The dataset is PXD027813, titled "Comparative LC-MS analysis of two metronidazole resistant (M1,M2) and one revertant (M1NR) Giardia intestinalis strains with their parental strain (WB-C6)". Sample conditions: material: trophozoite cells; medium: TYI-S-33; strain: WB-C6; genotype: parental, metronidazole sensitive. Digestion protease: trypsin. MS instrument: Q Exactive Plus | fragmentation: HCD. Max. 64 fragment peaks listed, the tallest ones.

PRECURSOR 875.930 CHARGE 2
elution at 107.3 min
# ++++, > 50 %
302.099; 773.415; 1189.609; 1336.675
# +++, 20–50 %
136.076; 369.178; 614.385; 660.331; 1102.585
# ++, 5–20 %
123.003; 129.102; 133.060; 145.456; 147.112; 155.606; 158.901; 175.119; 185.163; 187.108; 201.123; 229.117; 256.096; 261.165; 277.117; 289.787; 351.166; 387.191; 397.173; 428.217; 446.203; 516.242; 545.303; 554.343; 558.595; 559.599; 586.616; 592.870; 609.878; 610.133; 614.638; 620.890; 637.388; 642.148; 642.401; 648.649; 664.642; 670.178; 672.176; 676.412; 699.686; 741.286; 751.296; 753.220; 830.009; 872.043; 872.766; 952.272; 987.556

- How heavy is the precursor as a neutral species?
  The m/z less the proton mass (1.00728), all multiplied by 2, is 1749.845 Da.

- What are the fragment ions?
  175.12 (y1 +R), 545.30 (y4 +ELQ), 660.33 (y5 +D), 773.42 (y6 +L), 987.56 (y8 +TL), 1102.59 (y9 +D), 1189.61 (y10 +S), 1336.68 (y11 +F), 302.10 (b3 +EDG), 397.17 (b4-H2O)

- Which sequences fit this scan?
  EDGLFSDTLLDELQR [very high]

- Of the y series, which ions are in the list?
  y1, y4, y5, y6, y8, y9, y10 and y11.